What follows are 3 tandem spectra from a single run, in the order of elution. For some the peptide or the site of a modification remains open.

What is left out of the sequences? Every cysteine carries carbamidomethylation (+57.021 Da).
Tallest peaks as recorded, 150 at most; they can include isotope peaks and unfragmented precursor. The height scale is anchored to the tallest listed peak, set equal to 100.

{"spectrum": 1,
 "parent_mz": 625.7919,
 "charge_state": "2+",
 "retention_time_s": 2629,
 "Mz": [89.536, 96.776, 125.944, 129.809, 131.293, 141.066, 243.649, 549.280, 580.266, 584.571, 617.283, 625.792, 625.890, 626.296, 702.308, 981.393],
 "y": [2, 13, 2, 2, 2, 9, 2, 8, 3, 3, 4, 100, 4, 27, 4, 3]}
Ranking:
- LRDDSDGYGPR - 60%
Fragment assignments:
y(5) 549.280
y(9) 981.393
b(6) 702.308
precursor-17(2+) 617.283
precursor(2+) 625.792
precursor(2+) iso1 626.296

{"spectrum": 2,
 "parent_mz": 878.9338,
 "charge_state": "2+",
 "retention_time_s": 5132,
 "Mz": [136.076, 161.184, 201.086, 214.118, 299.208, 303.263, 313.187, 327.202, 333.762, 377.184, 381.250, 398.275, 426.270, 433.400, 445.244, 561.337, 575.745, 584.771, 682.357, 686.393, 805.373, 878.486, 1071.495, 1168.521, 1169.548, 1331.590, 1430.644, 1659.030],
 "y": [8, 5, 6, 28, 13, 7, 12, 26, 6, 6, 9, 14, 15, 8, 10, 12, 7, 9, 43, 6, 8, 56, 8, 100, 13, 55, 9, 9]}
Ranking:
- GGVIVYPTDSGYALGCK - 90%
Elemental formula: C78H121N19O25S
Mass error: +1.6 ppm
Share of listed intensity explained: 57%
Bonds covered: 5 of 16
Residues the ladder does not order: G1-V3, T8-K17
Fragment assignments:
y(10) 1071.495
y(11) 1168.521
y(11)(2+) 584.771
y(12) 1331.590
y(13) 1430.644
b(3) 214.118
b(4) 327.202
b(5) 426.270
b(7) 686.393
a(4) 299.208
a(5) 398.275
Y immonium 136.076

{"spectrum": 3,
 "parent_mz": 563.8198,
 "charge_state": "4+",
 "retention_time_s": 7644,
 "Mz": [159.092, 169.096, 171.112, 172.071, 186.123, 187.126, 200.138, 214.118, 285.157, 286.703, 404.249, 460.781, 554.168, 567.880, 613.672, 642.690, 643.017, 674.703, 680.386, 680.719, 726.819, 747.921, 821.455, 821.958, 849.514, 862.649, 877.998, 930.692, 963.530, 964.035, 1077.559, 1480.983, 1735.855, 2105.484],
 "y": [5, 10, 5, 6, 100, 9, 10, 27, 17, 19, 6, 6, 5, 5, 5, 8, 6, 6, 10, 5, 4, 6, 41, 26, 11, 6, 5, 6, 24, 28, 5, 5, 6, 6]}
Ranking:
- NVIGNIFARFEAAGFKIVGTK - 90%
Elemental formula: C105H166N28O27
Mass error: +1.1 ppm
Share of listed intensity explained: 76%
Bonds covered: 8 of 20
Residues the ladder does not order: N1-V2, G4-N5, A8-A12, G14-I17, V18-K21
Fragment assignments:
y(4) 404.249
y(8) 849.514
y(9)(2+) 460.781
y(14)(2+) 747.921
y(15)(2+) 821.455
y(16)(2+) 877.998
y(18)(2+) 963.530
y(18)(3+) 642.690
y(19)(3+) 680.386
b(2) 214.118
a(2) 186.123
internal IG 171.112
internal GN 172.071
internal IGN 285.157
a(2) iso1 187.126
y(19)(3+) iso1 680.719
y(15)(2+) iso1 821.958
y(18)(2+) iso1 964.035

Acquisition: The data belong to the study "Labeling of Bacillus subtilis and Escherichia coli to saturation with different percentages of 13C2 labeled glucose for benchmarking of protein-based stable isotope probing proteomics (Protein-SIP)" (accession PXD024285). Organisms in this study: Escherichia coli and Bacillus subtilis subsp. subtilis 6051-HGW. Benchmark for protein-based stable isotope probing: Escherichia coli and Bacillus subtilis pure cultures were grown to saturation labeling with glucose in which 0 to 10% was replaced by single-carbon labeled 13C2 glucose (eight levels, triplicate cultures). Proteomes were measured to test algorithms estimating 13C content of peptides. Cell pellets lysed in SDS/DTT buffer at 95 °C, FASP tryptic digestion; 400-800 ng peptides on C18 precolumn and 50 cm PepMap C18 column, 140 min gradient, Q Exactive Plus, MS1 resolution 70,000, data-dependent MS/MS. Protease for the digest: trypsin. Spectra from Q Exactive Plus, fragmentation method HCD.